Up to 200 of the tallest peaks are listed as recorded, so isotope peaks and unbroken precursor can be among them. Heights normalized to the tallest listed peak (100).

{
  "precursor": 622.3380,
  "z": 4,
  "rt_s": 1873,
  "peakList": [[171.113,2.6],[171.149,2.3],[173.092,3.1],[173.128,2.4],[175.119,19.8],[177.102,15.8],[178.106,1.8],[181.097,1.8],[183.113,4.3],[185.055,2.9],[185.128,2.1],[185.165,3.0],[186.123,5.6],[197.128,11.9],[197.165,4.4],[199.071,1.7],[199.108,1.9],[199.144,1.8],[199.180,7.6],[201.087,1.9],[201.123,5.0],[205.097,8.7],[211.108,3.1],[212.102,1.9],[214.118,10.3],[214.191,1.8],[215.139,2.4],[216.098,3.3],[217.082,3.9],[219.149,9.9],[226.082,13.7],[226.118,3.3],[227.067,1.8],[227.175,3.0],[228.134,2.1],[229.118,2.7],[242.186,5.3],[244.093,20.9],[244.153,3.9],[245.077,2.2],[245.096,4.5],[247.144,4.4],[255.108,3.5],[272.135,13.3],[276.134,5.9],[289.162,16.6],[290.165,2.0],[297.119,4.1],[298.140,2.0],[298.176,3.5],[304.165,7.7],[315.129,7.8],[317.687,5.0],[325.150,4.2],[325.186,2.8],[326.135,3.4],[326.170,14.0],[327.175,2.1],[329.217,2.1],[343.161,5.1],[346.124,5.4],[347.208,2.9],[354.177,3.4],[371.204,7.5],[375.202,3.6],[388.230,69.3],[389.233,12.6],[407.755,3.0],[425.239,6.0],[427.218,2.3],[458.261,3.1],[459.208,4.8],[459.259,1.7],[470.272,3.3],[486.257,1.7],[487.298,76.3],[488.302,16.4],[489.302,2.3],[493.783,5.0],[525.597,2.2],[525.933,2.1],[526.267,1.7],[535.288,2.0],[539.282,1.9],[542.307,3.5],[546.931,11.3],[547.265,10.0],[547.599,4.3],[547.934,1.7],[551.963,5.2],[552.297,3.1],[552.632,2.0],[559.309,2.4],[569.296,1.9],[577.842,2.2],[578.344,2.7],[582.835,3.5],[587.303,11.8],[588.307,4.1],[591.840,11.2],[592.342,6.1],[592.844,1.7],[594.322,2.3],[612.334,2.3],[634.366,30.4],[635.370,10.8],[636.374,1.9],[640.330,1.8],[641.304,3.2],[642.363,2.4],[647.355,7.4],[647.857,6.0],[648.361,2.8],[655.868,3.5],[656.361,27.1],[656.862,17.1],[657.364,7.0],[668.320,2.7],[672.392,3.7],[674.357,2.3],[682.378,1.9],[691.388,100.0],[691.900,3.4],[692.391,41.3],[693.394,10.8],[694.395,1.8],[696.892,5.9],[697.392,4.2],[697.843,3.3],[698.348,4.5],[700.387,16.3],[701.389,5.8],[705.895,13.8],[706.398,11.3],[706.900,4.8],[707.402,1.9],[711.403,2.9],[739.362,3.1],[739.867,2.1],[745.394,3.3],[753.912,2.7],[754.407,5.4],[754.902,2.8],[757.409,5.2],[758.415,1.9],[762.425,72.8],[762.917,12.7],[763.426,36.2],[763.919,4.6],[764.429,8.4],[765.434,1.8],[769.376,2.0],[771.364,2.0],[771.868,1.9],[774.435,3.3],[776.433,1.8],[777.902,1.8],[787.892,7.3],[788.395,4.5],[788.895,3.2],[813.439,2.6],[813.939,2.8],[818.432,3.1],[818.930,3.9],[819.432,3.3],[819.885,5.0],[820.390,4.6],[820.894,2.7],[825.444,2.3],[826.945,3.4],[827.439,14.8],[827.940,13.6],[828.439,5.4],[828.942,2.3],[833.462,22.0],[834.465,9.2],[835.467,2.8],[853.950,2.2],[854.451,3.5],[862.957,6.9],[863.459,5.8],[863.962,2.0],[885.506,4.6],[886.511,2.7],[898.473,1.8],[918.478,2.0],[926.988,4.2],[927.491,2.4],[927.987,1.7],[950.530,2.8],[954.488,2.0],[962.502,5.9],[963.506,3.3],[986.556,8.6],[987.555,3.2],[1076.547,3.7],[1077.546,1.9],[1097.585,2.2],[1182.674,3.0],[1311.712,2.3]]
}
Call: KISEEIGKTPVQ[Deamidated]VNEAAGFVVNR (98%)
Formula: C109H180N30O36; Cleavages seen: 21 of 22; Observed mass: 2485.323 Da; Order taken from the database: K1-I2
Assigned peaks: int(IG) 171.113 | int(VV-CO) 171.149 | int(EA-CO) 173.092 | int(IS-CO) 173.128 | y1 175.119 | int(GF-CO) 177.102 | int(GF-CO) isotope 178.106 | int(TP-H2O) 181.097 | int(IS-H2O) 183.113 | int(GK) 186.123 | int(PV) 197.128 | int(SE-H2O) 199.071 | int(TP) 199.108 | int(VV) 199.144 | int(EA) 201.087 | int(IS) 201.123 | int(GF) 205.097 | int(VN) 214.118 | a2 214.191 | int(NE-CO) 216.098 | int(SE) 217.082 | int(FV-CO) 219.149 | int(NE-H2O) 226.082 | int(VQ[Deamidated]) 229.118 | b2 242.186 | int(NE) 244.093 | y4++ 244.153 | int(NE) isotope 245.096 | int(FV) 247.144 | y2-NH3 272.135 | int(AGF) 276.134 | y2 289.162 | y2 isotope 290.165 | int(NEA-H2O) 297.119 | int(TPV) 298.176 | int(GFV) 304.165 | int(NEA) 315.129 | y5++ 317.687 | int(PVQ[Deamidated]) 326.170 | int(PVQ[Deamidated]) isotope 327.175 | b3 329.217 | int(Q[Deamidated]VN) 343.161 | int(SEE) 346.124 | y3-NH3 371.204 | int(AGFV) 375.202 | y3 388.230 | y3 isotope 389.233 | int(PVQ[Deamidated]V) 425.239 | int(TPVQ[Deamidated]) 427.218 | b4 458.261 | int(ISEE) 459.208 | y4-NH3 470.272 | y4 487.298 | y4 isotope 488.302 | y4 2nd isotope 489.302 | b9++ 493.783 | int(PVQ[Deamidated]VN) 539.282 | b10++ 542.307 | b15+++ 551.963 | b15+++ isotope 552.297 | b15+++ 2nd isotope 552.632 | a5 559.309 | b5-H2O 569.296 | b11-H2O++ 582.835 | b5 587.303 | b5 isotope 588.307 | b11++ 591.840 | b11++ isotope 592.342 | b11++ 2nd isotope 592.844 | y5 634.366 | y5 isotope 635.370 | y5 2nd isotope 636.374 | b12-H2O++ 647.355 | b12-H2O++ isotope 647.857 | b12-H2O++ 2nd isotope 648.361 | b12++ 656.361 | b12++ isotope 656.862 | b12++ 2nd isotope 657.364 | a6 672.392 | y6-NH3 674.357 | b6-H2O 682.378 | y6 691.388 | y6 isotope 692.391 | y6 2nd isotope 693.394 | y6 3rd isotope 694.395 | b13-H2O++ 696.892 | b13-H2O++ isotope 697.392 | b6 700.387 | b6 isotope 701.389 | b13++ 705.895 | b13++ isotope 706.398 | b13++ 2nd isotope 706.900 | b13++ 3rd isotope 707.402 | y7-NH3 745.394 | b14-H2O++ 753.912 | b14-NH3++ 754.407 | b14-NH3++ isotope 754.902 | b7 757.409 | b7 isotope 758.415 | y7 762.425 | b14++ 762.917 | y7 isotope 763.426 | y7 2nd isotope 764.429 | y7 3rd isotope 765.434 | b15-H2O++ 818.432 | b15-NH3++ 818.930 | b15-NH3++ isotope 819.432 | b15++ 827.439 | b15++ isotope 827.940 | b15++ 2nd isotope 828.439 | b15++ 3rd isotope 828.942 | y8 833.462 | y8 isotope 834.465 | y8 2nd isotope 835.467 | b16-H2O++ 853.950 | b16-NH3++ 854.451 | b16++ 862.957 | b16++ isotope 863.459 | b16++ 2nd isotope 863.962 | b8 885.506 | b8 isotope 886.511 | b17++ 898.473 | b18-NH3++ 918.478 | b18++ 926.988 | b18++ isotope 927.491 | b18++ 2nd isotope 927.987 | y9 962.502 | y9 isotope 963.506 | b9 986.556 | b9 isotope 987.555 | y10 1076.547 | y10 isotope 1077.546 | b11 1182.674 | b12 1311.712

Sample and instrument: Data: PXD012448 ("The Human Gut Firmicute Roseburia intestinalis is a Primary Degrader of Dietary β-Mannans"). The sample derives from Roseburia intestinalis L1-82. Digestion: trypsin. Instrument: Q Exactive (fragmentation by HCD).